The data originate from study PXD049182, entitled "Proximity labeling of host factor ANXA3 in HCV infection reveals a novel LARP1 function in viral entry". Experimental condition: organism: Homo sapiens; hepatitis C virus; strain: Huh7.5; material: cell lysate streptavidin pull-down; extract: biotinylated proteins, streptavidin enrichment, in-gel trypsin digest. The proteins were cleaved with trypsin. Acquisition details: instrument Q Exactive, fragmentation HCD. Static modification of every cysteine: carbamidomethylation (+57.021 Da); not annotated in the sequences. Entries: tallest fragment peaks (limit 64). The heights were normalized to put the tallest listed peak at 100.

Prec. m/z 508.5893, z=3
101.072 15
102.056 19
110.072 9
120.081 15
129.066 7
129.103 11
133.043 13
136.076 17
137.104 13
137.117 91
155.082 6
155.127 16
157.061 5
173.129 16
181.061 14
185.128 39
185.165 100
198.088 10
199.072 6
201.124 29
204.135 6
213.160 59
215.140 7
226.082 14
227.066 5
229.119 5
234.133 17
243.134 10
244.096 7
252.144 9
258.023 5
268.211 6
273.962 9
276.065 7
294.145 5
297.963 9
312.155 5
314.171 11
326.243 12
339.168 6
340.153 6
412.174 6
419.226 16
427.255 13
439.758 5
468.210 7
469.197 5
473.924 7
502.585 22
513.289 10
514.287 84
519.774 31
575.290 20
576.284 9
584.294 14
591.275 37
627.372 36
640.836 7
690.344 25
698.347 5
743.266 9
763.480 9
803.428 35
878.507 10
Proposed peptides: {"QDLECDK[+8.0142]ISLER[+10.0083]": 0.99}
Modifications: a heavy SILAC label on K7 and a heavy SILAC label on R12
Calculated monoisotopic mass: 1522.7416 Da
Explained intensity: 38%
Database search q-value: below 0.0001
Precursor neutral mass: 1522.746 Da
Stretches of unproven order: none
Peaks accounted for: 101.072 a(1), 102.056 E immonium, 133.043 C(cam) immonium, 185.128 y(1), 226.082 b(2)-H2O, 227.066 b(2)-NH3, 244.096 b(2), 314.171 y(2), 339.168 b(3)-H2O, 340.153 b(3)-NH3, 412.174 internal CDK[+8.0142], 427.255 y(3), 439.758 y(7)^2, 468.210 b(4)-H2O, 469.197 b(4)-NH3, 502.585 p-H2O^3, 514.287 y(4), 519.774 y(8)^2, 575.290 y(9)-H2O^2, 584.294 y(9)^2, 627.372 y(5), 640.836 y(10)^2, 698.347 y(11)^2, 743.266 b(6)-H2O, 763.480 y(6), 878.507 y(7)